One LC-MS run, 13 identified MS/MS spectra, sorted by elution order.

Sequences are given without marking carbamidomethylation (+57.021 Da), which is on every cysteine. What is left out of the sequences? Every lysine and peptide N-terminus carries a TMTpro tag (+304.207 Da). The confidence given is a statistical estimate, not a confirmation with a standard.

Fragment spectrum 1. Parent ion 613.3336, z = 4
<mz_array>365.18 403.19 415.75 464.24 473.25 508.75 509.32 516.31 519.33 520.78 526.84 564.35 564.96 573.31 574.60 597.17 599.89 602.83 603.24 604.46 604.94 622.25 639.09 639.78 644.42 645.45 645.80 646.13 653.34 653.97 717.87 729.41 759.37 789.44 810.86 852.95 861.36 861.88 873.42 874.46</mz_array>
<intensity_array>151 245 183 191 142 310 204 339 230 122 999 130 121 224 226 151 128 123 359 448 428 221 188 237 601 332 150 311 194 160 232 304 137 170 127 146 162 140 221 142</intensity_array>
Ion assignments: 403.19: y3, 516.31: y4, 644.42: y6, 759.37: y7, 873.42: y8, 653.34: y9++, 717.87: y10++, 810.86: y12++, 861.36: y13++, 519.33: b2, 729.41: b4, 573.31: b8++, 789.44: b9++, 564.35: b8-H2O++, 645.45: y6 13C, 874.46: y8 13C
Peptide call: VDPLTDAEKNDGALNNR (prob. 0.99)
From protein: Putative carboxypeptidase (KY5_7109, A0A291QKS6)

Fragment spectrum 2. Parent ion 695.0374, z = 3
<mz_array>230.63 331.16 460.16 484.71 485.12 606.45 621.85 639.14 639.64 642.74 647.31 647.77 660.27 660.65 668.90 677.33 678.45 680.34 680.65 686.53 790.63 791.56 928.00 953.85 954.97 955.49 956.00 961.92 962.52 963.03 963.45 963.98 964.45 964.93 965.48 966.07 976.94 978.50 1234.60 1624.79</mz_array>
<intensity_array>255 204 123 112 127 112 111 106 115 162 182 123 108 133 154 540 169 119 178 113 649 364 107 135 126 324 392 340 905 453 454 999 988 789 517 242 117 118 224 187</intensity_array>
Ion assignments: 331.16: y2, 460.16: y3, 230.63: y3++, 647.31: y10++, 606.45: b3, 677.33: b4, 790.63: b5, 639.64: b9++, 955.49: b14++, 484.71: y7++ or b7-H2O++, 678.45: b4 13C, 791.56: b5 13C
Peptide call: STLALPVEYTEDERR (prob. 0.99)
From protein: Helicase-like (KY5_6034, A0A291QHH6)

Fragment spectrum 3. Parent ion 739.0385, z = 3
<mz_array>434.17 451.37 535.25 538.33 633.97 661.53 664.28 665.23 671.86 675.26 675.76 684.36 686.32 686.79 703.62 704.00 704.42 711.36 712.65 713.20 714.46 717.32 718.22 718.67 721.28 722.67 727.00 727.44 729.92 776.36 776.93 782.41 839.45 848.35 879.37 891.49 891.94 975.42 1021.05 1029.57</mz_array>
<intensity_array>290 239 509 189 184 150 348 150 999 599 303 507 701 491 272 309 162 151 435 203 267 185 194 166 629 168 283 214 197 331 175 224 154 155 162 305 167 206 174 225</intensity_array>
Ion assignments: 434.17: y3, 535.25: y4, 664.28: y5, 848.35: y7, 879.37: b6, 633.97: b11++, 684.36: b12++, 776.36: b14++, 891.49: b16++, 1021.05: b18++, 717.32: y6-H2O, 718.22: y6-NH3, 975.42: b8-H2O, 675.26: b12-H2O++, 665.23: y5 13C
Peptide call: AFADGLGGSDATIAETCVR (prob. 0.90)
From protein: Peptidase, M13 family (PepO) (KY5_7856, A0A291QN07)

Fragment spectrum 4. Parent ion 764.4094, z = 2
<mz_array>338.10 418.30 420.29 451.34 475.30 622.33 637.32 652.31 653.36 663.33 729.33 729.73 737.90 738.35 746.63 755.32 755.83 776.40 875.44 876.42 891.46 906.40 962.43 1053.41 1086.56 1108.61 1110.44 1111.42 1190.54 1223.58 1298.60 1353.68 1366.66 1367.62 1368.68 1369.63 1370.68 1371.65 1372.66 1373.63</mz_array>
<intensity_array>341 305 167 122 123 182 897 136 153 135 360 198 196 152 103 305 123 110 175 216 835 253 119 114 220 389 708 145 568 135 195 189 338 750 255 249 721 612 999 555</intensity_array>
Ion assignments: 338.10: y2, 637.32: y5, 906.40: y8, 1053.41: y9, 1110.44: y10, 418.30: b1, 475.30: b2, 622.33: b3, 776.40: b5, 891.46: b6, 962.43: b7, 1190.54: b9, 1353.68: b10, 755.32: p-H2O++, 1111.42: y10 13C
Peptide call: LGFGPDAVEYR (prob. 0.99)
From protein: Octanoyltransferase (lipB, A0A291Q6M3)

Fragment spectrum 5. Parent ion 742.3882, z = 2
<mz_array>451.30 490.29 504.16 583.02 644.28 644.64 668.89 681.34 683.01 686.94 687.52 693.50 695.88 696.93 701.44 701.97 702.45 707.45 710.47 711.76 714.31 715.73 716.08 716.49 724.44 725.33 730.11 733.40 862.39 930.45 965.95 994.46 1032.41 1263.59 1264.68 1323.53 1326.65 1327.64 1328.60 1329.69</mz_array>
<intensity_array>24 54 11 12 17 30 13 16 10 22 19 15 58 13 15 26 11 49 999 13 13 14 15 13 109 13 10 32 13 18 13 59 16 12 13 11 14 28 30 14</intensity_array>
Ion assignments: 490.29: y4, 994.46: b6, 733.40: p-H2O++
Peptide call: M(+15.99)GLGWEPAFR (prob. 0.90)

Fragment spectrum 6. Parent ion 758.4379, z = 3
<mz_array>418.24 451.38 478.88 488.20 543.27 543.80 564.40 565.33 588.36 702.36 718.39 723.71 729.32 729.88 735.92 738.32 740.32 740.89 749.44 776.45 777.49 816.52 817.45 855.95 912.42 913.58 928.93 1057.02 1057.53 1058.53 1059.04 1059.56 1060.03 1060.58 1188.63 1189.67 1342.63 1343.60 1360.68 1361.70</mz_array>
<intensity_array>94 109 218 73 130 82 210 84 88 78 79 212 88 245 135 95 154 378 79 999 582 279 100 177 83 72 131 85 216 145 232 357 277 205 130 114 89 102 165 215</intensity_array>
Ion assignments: 451.38: y1, 564.40: y2, 776.45: y4, 543.27: y7++, 729.88: y11++, 928.93: y15++, 418.24: b1, 588.36: b3, 816.52: b5, 1188.63: b9, 1360.68: b11, 749.44: b12++, 855.95: b14++, 912.42: b15++, 740.32: b12-H2O++, 565.33: y2 13C, 777.49: y4 13C, 817.45: b5 13C, 1189.67: b9 13C
Peptide call: IAVLDTGVDATHPDLK (prob. 0.99)

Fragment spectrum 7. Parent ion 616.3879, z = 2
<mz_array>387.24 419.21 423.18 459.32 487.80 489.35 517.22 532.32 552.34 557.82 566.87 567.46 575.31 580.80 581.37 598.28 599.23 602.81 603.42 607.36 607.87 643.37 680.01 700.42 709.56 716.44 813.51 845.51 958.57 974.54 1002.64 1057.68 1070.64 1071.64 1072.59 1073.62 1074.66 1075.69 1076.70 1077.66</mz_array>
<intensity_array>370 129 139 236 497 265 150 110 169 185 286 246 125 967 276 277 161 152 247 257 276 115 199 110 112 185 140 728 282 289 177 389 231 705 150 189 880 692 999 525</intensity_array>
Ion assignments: 387.24: y3, 700.42: y6, 813.51: y7, 419.21: b1, 532.32: b2, 603.42: b3, 716.44: b4, 845.51: b5, 958.57: b6, 1057.68: b7, 575.31: a3, 607.36: p-H2O++
Peptide call: NLALELVR (prob. 0.99)

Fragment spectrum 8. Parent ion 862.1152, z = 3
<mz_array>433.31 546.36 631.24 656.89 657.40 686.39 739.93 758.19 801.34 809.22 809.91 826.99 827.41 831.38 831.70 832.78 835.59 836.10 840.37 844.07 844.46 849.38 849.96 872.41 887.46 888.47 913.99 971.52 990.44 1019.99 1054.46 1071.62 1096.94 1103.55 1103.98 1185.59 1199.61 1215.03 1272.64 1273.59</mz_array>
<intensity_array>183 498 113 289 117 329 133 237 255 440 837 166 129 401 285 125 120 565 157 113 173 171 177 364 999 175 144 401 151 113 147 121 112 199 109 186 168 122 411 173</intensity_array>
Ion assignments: 686.39: y6, 801.34: y7, 872.41: y8, 971.52: y9, 1185.59: y11, 1272.64: y12, 849.38: y16++, 913.99: y17++, 1019.99: y19++, 433.31: b1, 546.36: b2, 887.46: b5, 1071.62: b7, 1199.61: b8, 656.89: b9++, 758.19: b11++, 1103.55: b18++, 840.37: y16-H2O++, 1054.46: b17++ or b7-NH3, 888.47: b5 13C, 1273.59: y12 13C
Peptide call: QLPDEPSQLSDVVADHAVFGR (prob. 0.99)
From protein: Cation-transporting ATPase, E1-E2 family (KY5_0641c, A0A291Q1R7)

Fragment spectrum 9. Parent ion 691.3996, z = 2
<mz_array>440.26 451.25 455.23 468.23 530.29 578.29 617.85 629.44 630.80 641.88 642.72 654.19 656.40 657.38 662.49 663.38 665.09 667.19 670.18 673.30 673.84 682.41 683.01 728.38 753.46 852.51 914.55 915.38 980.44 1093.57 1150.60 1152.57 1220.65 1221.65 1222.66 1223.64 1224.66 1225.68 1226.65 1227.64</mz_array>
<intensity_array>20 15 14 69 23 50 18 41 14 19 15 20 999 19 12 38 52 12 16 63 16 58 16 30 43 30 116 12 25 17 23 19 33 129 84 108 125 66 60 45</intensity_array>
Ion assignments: 530.29: y6, 629.44: y7, 728.38: y8, 914.55: y9, 468.23: b1, 654.19: b2, 753.46: b3, 852.51: b4, 980.44: b6, 1093.57: b7, 1150.60: b8, 440.26: a1, 682.41: p-H2O++, 915.38: y9 13C
Peptide call: YWVVGALGGR (prob. 0.99)
From protein: ABC-type Fe3+-siderophore transport system, permease component (KY5_7487c, A0A291QM38)

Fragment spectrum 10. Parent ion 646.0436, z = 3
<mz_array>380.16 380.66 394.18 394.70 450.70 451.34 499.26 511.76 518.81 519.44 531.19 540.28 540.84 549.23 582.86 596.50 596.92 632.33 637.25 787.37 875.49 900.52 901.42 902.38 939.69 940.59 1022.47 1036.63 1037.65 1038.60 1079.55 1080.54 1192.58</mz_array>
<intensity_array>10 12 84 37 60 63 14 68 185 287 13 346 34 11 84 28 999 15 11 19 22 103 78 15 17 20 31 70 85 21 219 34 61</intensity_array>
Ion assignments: 939.69: y9, 1036.63: y10, 518.81: y10++, 787.37: b4, 394.18: b4++, 900.52: b5, 450.70: b5++
Peptide call: DETHLPPALLTGVLR (prob. 0.90)

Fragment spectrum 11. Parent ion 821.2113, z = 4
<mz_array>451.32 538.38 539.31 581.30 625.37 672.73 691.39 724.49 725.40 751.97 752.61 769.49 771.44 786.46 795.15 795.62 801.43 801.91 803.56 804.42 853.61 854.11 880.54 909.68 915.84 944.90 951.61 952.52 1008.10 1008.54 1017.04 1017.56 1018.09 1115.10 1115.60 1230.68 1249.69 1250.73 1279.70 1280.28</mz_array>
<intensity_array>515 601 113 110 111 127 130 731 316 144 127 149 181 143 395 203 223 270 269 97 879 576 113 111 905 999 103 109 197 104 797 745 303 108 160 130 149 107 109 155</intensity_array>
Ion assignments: 451.32: y1, 538.38: y2, 724.49: y3, 952.52: y5, 1249.69: y8, 625.37: y8++, 751.97: b8++, 801.43: b9++, 880.54: b11++, 1017.04: b14++, 1115.60: b16++, 1279.70: b19++, 1008.10: b14-H2O++, 539.31: y2 13C, 725.40: y3 13C, 1250.73: y8 13C
Peptide call: KAGFDVYIVSAGSEPVTEVWSK (prob. 0.90)
From protein: phosphoserine phosphatase (KY5_1404c, A0A291Q491)

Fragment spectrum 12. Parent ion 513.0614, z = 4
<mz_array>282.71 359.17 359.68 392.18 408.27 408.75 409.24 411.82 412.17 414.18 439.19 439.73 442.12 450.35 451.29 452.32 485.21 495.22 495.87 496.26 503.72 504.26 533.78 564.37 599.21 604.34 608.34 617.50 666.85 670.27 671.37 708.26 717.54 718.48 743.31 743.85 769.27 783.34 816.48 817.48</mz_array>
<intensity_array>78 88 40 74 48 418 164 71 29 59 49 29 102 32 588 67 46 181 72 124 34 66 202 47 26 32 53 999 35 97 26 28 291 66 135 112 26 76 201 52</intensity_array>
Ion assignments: 451.29: y1, 564.37: y2, 617.50: y9++, 666.85: y10++, 604.34: b2, 717.54: b3, 359.17: b3++, 408.75: b4++, 743.31: b11++, 816.48: b4 or y12++, 452.32: y1 13C, 718.48: b3 13C
Peptide call: LWIVPSEIGDALK (prob. 0.90)

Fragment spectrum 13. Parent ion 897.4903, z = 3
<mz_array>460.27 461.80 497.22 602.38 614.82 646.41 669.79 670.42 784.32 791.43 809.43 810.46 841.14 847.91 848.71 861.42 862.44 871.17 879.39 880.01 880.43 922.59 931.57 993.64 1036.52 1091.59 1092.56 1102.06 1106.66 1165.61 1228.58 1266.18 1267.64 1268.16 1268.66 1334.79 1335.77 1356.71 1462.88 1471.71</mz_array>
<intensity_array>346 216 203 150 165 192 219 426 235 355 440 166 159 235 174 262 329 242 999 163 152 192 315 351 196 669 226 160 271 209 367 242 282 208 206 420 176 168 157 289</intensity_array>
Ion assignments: 602.38: y5, 931.57: y8, 1091.59: y9, 1228.58: y10, 614.82: y10++, 1356.71: y11, 1471.71: y12, 646.41: b3, 809.43: b4, 922.59: b5, 461.80: b5++, 993.64: b6, 1106.66: b7, 1334.79: b9, 1462.88: b10, 1102.06: b16++, 1165.61: b17++, 669.79: y11-H2O++, 791.43: b4-H2O or b11-H2O++, 1036.52: b15-NH3++ or b15-H2O++, 810.46: b4 13C, 1092.56: y9 13C, 1335.77: b9 13C
Peptide call: LDLYLALLDQHCESLLQSVR (prob. 0.99)
From protein: Transcriptional regulator, TetR family (KY5_5278c, A0A291QFK6)

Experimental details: Source organism: Streptomyces formicae. Sample details: material: whole-cell biomass; medium: SFM agar; time: 5 days growth. Enzyme: trypsin. The instrument in this experiment was Orbitrap Eclipse; ions were fragmented by CID. Fragment m/z values are accurate only to about 0.5.